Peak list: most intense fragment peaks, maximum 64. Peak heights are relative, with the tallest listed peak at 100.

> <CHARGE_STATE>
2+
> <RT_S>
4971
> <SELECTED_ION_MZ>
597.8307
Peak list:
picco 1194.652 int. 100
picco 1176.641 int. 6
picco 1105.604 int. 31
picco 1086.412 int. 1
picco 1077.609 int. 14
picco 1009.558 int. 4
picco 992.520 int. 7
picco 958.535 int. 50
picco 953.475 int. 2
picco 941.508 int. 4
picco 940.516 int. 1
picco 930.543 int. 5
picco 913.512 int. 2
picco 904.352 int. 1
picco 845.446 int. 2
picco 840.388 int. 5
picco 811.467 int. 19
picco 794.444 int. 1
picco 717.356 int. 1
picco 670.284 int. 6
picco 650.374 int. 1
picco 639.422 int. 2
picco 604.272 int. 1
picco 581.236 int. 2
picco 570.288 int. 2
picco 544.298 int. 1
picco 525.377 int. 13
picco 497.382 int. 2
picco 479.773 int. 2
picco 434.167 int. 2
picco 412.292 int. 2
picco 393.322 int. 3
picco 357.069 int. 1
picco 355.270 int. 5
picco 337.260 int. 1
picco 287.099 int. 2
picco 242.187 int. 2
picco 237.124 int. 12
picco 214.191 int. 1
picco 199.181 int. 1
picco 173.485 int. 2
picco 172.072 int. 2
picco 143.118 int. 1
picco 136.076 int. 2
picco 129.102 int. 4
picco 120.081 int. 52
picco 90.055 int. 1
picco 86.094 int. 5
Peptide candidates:
1. KIIGINGDFFA - confident
PTMs: none | Formula: C57H87N13O15 | Error: +2.0 ppm | Intensity explained: 88% | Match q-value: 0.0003 | Protein: T-complex protein 1 subunit alpha (TCP1, P17987) | Protein's organism: Homo sapiens | Measured neutral mass: 1193.647 Da | Order not fixed by the main ion series: K1-I2, G7-D8
Matched peaks: 86.094 -> imm. L/I, 90.055 -> y1, 120.081 -> imm. F, 172.072 -> int. NG, 214.191 -> a2, 237.124 -> y2, 242.187 -> b2, 287.099 -> int. NGD, 337.260 -> b3-18, 355.270 -> b3, 412.292 -> b4, 434.167 -> int. NGDF, 479.773 -> b9^2, 497.382 -> a5, 525.377 -> b5, 544.298 -> b10-18^2, 639.422 -> b6, 670.284 -> y6, 794.444 -> b8-17, 811.467 -> b8, 840.388 -> y8, 930.543 -> a9, 941.508 -> b9-17, 953.475 -> y9, 958.535 -> b9, 1077.609 -> a10, 1105.604 -> b10, 1194.652 -> prec

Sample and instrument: Source species: Homo sapiens. Proteolytic digestion was not part of the sample preparation. Instrument: Orbitrap Fusion.